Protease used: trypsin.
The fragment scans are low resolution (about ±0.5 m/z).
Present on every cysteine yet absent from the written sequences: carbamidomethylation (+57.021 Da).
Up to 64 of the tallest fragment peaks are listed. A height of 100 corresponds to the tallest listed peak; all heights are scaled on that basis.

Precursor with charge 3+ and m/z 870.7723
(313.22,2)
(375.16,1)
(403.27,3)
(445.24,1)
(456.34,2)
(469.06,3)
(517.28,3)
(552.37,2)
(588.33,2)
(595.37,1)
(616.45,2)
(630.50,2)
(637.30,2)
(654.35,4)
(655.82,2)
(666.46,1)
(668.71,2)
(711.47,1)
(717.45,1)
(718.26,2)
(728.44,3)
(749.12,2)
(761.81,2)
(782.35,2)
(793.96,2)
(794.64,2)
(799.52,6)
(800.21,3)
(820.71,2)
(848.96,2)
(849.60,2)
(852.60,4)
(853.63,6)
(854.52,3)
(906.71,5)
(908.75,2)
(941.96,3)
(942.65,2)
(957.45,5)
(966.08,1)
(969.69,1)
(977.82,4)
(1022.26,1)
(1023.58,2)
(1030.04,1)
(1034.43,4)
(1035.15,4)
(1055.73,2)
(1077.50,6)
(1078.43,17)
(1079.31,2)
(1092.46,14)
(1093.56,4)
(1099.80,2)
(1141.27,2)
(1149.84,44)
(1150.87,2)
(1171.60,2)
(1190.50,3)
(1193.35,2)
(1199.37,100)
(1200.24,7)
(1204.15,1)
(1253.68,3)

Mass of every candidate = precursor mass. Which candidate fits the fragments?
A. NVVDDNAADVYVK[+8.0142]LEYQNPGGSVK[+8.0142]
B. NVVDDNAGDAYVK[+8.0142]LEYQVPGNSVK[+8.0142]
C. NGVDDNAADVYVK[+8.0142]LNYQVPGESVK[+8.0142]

A

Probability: 99%
Fragment assignments:
mz,ion
552.37,y6
957.45,y9
718.26,y13++
848.96,y15++
906.71,y16++
941.96,y17++
977.82,y18++
1092.46,y20++
1149.84,y21++
1199.37,y22++
728.44,b7
1078.43,b19++